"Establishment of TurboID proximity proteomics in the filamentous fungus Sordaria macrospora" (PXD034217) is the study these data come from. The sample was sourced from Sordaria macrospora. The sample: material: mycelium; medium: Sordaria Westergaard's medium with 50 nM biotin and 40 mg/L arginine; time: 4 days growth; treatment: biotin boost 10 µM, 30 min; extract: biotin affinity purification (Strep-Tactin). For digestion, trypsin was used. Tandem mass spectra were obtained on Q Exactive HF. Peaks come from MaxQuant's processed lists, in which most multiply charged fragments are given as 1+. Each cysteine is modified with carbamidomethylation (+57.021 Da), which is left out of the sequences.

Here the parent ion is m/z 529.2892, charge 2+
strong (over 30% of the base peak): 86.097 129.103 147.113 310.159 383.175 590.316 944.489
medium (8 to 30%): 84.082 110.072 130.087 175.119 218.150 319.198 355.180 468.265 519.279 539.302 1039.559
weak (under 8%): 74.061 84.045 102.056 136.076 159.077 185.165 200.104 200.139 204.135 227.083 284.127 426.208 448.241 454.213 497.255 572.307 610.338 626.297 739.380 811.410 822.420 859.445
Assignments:
* 74.061 = imm. T
* 84.045 = imm. E-H2O
* 84.082 = imm. K-NH3
* 86.097 = imm. L/I
* 102.056 = imm. E
* 129.103 = y1-H2O
* 130.087 = y1-NH3
* 147.113 = y1
* 200.139 = y2-H2O
* 218.150 = y2
* 319.198 = y3
* 448.241 = y4
* 468.265 = b2
* 497.255 = internal-K(+226.08)AA
* 519.279 = y5
* 539.302 = b3
* 572.307 = y6-H2O
* 590.316 = y6
* 610.338 = b4
* 626.297 = internal-K(+226.08)AAE
* 739.380 = b5
* 822.420 = b6-H2O
* 944.489 = y7
Candidate peptides:
#1 IK(+226.08)AAETAK (highly likely)
Mods: biotinylation on K2
Matched intensity: 62%
Bond coverage: 7 of 7
Source protein: Dienelactone hydrolase domain-containing protein (SMACR_06577, A0A8S8ZXI1)
Species: Sordaria macrospora
Observed mass: 1056.564 Da